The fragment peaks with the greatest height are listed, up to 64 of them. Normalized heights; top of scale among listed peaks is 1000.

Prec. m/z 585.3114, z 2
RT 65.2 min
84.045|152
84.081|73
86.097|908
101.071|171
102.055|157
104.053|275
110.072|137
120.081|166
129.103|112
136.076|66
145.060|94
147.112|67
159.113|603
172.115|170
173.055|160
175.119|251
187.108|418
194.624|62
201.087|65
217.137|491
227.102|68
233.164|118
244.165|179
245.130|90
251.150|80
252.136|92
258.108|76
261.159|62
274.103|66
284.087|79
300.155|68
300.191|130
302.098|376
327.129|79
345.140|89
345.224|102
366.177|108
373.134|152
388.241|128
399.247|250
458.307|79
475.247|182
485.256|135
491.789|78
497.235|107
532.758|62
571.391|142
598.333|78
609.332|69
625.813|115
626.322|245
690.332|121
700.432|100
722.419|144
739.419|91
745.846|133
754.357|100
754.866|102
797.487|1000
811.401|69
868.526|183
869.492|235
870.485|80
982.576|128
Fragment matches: 175.119: y1 +R; 345.224: y3 +GL; 458.307: y4 +L; 571.391: y5 +L; 700.432: y6 +E; 797.487: y7 +P; 399.247: y7++; 868.526: y8 +A; 173.055: b2 +N[Deamidated]G; 302.098: b3 +E; 373.134: b4 +A; 284.087: b3-H2O; 145.060: a2; 274.103: a3; 345.140: a4; 258.108: int. GEA; 84.045: Imm-E-H2O; 86.097: Imm-L/I; 102.055: Imm-E
Candidate: N[Deamidated]GEAPELLGLR
Estimated probability: 0.98
Close rivals: none in contention
Mods: deamidation on N1; Calculated mass: 1168.6088 Da; Error: -0.5 ppm; Share of listed intensity explained: 41%; Bonds covered: 8 of 10; From protein: Short-chain dehydrogenase/reductase SDR (Pden_0196, A1AYG8); Position in protein: 73-83; Species: Paracoccus denitrificans

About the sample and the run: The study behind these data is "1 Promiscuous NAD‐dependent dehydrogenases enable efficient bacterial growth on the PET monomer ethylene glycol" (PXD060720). Species of origin: Paracoccus denitrificans SD1. Digestion protease: trypsin. The peptide ions were fragmented by HCD; the mass spectrometer was Orbitrap Exploris 480.